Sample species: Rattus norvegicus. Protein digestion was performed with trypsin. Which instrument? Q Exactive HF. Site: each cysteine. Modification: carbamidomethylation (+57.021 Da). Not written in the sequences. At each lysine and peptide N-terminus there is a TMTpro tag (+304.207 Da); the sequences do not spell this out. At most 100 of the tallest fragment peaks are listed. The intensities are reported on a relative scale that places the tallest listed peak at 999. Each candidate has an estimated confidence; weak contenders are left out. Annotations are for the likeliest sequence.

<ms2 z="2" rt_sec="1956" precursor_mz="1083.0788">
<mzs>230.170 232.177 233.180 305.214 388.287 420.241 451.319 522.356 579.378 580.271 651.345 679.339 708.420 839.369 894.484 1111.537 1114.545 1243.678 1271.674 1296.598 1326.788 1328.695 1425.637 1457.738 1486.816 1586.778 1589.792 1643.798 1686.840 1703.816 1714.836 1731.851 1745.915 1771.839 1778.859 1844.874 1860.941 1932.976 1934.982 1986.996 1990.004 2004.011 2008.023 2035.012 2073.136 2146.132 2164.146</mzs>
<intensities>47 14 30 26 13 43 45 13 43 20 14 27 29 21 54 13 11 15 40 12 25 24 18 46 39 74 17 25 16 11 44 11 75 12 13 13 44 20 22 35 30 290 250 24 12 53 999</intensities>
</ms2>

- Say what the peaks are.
  451.319 = y1; 522.356 = y2; 579.378 = y3; 708.420 = y4; 894.484 = y6; 1326.788 = y7; 1486.816 = y8; 1745.915 = y10; 420.241 = b1; 580.271 = b2; 679.339 = b3; 839.369 = b4; 1271.674 = b5; 1328.695 = b6; 1457.738 = b7; 1586.778 = b8; 1643.798 = b9; 1714.836 = b10; 651.345 = a3; 1243.678 = a5; 1686.840 = a10; 305.214 = whole tag

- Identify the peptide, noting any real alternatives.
  DCVCKGEEGAK [99%]